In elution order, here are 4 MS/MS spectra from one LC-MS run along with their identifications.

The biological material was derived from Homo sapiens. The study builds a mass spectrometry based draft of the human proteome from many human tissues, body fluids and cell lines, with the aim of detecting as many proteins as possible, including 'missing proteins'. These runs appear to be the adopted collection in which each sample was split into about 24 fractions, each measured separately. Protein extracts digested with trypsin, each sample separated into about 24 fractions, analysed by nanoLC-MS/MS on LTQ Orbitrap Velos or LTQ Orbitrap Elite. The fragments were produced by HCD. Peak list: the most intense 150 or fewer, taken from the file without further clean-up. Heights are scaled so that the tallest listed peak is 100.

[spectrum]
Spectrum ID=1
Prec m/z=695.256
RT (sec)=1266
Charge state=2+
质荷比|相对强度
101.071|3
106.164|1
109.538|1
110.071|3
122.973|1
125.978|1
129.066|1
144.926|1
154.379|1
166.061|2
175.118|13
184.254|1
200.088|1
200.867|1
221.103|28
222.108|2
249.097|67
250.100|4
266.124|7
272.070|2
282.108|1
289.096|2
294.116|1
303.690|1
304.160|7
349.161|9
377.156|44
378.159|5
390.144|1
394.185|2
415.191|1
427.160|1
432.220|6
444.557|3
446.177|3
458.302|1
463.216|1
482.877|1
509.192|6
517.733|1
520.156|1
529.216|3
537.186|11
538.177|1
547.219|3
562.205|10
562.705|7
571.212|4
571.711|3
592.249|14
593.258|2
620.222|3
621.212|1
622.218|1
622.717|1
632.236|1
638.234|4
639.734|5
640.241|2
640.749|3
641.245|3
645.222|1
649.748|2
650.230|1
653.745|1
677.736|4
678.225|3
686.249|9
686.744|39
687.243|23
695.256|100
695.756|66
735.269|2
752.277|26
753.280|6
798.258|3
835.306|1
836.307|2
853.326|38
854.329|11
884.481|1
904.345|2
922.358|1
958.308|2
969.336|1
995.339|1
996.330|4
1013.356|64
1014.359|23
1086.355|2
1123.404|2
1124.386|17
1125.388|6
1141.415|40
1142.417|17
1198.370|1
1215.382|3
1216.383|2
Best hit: (pyro)-QHQC(cam)TC(cam)C(cam)QER
P(correct): 99%
Alternative assignments: nothing close
Source protein: Mucin-5B (MUC5B, Q9HC84) | Order not fixed by the main ion series: none
Fragment matches:
101.071 immonium Q
110.071 immonium H
175.118 y1
221.103 a2
222.108 a2 isotope
249.097 b2
250.100 b2 isotope
266.124 HQ internal
289.096 QC(cam) internal
304.160 y2
349.161 a3
377.156 b3
378.159 b3 isotope
390.144 QC(cam)T internal
415.191 y3-NH3
432.220 y3
509.192 a4
520.156 b4-NH3
537.186 b4
562.205 y8-H2O(2+)
562.705 y8-H2O(2+) isotope
571.212 y8(2+)
571.711 y8(2+) isotope
592.249 y4
593.258 y4 isotope
620.222 b5-H2O
621.212 b5-NH3
638.234 b5
639.734 y9(2+)
640.241 y9(2+) isotope
686.249 p-H2O(2+)
686.744 p-NH3(2+)
687.243 p-NH3(2+) isotope
695.256 p(2+)
695.756 p(2+) isotope
752.277 y5
753.280 y5 isotope
798.258 b6
836.307 y6-NH3
853.326 y6
854.329 y6 isotope
995.339 y7-H2O
996.330 y7-NH3
1013.356 y7
1014.359 y7 isotope
1086.355 b8
1123.404 y8-H2O
1124.386 y8-NH3
1125.388 y8-NH3 isotope
1141.415 y8
1142.417 y8 isotope
1198.370 b9-NH3
1215.382 b9
1216.383 b9 isotope

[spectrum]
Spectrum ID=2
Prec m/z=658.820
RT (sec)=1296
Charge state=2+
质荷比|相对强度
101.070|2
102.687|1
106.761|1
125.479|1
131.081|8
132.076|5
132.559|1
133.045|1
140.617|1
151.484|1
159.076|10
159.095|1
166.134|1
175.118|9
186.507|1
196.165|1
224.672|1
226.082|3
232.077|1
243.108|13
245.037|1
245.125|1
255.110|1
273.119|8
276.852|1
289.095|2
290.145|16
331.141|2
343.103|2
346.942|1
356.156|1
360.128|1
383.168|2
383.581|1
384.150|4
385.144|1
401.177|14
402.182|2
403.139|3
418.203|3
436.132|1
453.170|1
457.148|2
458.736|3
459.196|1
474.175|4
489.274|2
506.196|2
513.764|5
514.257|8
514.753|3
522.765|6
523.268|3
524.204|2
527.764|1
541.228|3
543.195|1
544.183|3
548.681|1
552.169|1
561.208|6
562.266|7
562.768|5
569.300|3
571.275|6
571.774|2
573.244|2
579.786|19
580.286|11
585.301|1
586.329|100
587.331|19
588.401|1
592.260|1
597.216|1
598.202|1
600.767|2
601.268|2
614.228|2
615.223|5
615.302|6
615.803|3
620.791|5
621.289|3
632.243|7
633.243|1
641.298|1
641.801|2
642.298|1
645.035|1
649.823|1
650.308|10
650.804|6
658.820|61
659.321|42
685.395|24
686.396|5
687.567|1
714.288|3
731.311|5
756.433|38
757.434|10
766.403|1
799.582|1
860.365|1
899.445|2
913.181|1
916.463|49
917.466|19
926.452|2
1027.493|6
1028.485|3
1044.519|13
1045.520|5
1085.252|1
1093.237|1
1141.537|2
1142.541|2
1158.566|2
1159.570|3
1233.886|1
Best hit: SANQC(cam)AVPAKDR
P(correct): 99%
Alternative assignments: nothing close
Source protein: Trefoil factor 3 (TFF3, Q07654) | Order not fixed by the main ion series: A9-K10
Fragment matches:
101.070 immonium Q
131.081 a2
159.076 b2
175.118 y1
243.108 NQ internal
245.125 a3
255.110 b3-H2O
273.119 b3
289.095 QC(cam) internal
290.145 y2
331.141 C(cam)AV internal
383.168 b4-H2O
384.150 b4-NH3
401.177 b4
402.182 b4 isotope
403.139 NQC(cam) internal
458.736 y8(2+)
474.175 ANQC(cam) internal
489.274 y4
513.764 y9-H2O(2+)
514.257 b10(2+)
514.753 b10(2+) isotope
522.765 y9(2+)
523.268 y9(2+) isotope
543.195 b5-H2O
544.183 b5-NH3
561.208 b5
569.300 y5-NH3
571.275 y10-NH3(2+)
571.774 y10-NH3(2+) isotope
579.786 y10(2+)
580.286 y10(2+) isotope
586.329 y5
587.331 y5 isotope
614.228 b6-H2O
615.223 b6-NH3
615.302 y11(2+)
615.803 y11(2+) isotope
632.243 b6
633.243 b6 isotope
650.308 p-NH3(2+)
650.804 p-NH3(2+) isotope
658.820 p(2+)
659.321 p(2+) isotope
685.395 y6
686.396 y6 isotope
714.288 b7-NH3
731.311 b7
756.433 y7
757.434 y7 isotope
899.445 y8-NH3
916.463 y8
917.466 y8 isotope
1027.493 b10
1044.519 y9
1045.520 y9 isotope
1141.537 y10-NH3
1142.541 y10-NH3 isotope
1158.566 y10

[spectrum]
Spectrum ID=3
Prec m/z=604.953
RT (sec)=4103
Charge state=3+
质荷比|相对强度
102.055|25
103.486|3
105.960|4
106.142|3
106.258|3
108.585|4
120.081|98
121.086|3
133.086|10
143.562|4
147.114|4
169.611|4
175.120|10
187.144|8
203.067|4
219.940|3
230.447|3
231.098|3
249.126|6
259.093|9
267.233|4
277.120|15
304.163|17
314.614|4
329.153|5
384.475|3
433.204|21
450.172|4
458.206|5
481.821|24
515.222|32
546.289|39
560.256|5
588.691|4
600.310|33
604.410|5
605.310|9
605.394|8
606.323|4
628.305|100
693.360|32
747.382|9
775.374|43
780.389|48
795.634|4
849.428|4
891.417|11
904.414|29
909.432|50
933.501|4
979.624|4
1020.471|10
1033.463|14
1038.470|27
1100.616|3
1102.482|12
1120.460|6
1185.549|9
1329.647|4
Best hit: RGDEGIFEESFIEER
P(correct): 99%
Alternative assignments: nothing close
Source protein: Sorting nexin-12 (SNX12, Q9UMY4) | Order not fixed by the main ion series: R1-D3
Fragment matches:
102.055 immonium E
120.081 immonium F
121.086 immonium F isotope
175.120 y1
231.098 EE-CO internal
259.093 EE internal
277.120 FE internal
304.163 y2
329.153 b3
433.204 y3
458.206 b4
515.222 b5
546.289 y4
600.310 a6
628.305 b6
693.360 y5
747.382 a7
775.374 b7
780.389 y6
891.417 y7-H2O
904.414 b8
909.432 y7
1020.471 y8-H2O
1033.463 b9
1038.470 y8
1102.482 b10-H2O
1185.549 y9

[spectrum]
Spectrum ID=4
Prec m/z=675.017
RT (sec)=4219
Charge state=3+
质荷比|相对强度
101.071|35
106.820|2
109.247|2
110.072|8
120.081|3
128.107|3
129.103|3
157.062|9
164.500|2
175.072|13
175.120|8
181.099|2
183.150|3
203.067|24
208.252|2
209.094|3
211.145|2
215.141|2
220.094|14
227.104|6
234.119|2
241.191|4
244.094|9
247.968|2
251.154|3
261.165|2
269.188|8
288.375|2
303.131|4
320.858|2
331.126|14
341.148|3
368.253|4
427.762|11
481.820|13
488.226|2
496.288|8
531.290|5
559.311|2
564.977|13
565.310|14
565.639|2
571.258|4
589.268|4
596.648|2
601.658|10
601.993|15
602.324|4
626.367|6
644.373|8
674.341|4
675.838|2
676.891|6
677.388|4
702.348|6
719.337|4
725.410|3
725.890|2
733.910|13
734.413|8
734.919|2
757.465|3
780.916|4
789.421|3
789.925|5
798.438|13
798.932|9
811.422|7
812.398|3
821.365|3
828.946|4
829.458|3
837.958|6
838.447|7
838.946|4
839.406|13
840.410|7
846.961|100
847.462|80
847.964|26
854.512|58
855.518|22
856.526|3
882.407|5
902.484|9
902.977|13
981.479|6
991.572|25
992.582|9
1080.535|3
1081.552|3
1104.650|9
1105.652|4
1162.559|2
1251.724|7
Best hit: SDQPENTFLHPIIQIDR
P(correct): 99%
Alternative assignments: nothing close
Source protein: Thyroxine-binding globulin (SERPINA7, P05543) | Order not fixed by the main ion series: S1-D2, Q14-D16
Fragment matches:
101.071 immonium Q
110.072 immonium H
120.081 immonium F
175.072 a2
175.120 y1
183.150 PI-CO internal
203.067 b2
209.094 PE-H2O internal
211.145 PI internal
227.104 PE internal
244.094 DQ internal
303.131 a3
331.126 b3
341.148 DQP internal
427.762 y7(2+)
496.288 y8(2+)
531.290 y4
564.977 y14(3+)
565.310 y14(3+) isotope
565.639 y14(3+) 2nd isotope
589.268 PENTF internal
626.367 y10(2+)
644.373 y5
676.891 y11(2+)
677.388 y11(2+) isotope
702.348 PENTFL internal
733.910 y12(2+)
734.413 y12(2+) isotope
734.919 y12(2+) 2nd isotope
757.465 y6
789.421 y13-H2O(2+)
789.925 y13-NH3(2+)
798.438 y13(2+)
837.958 y14-H2O(2+)
838.447 y14-NH3(2+)
838.946 y14-NH3(2+) isotope
846.961 y14(2+)
847.462 y14(2+) isotope
847.964 y14(2+) 2nd isotope
854.512 y7
855.518 y7 isotope
856.526 y7 2nd isotope
902.484 y15-NH3(2+)
991.572 y8
992.582 y8 isotope
1104.650 y9
1105.652 y9 isotope
1251.724 y10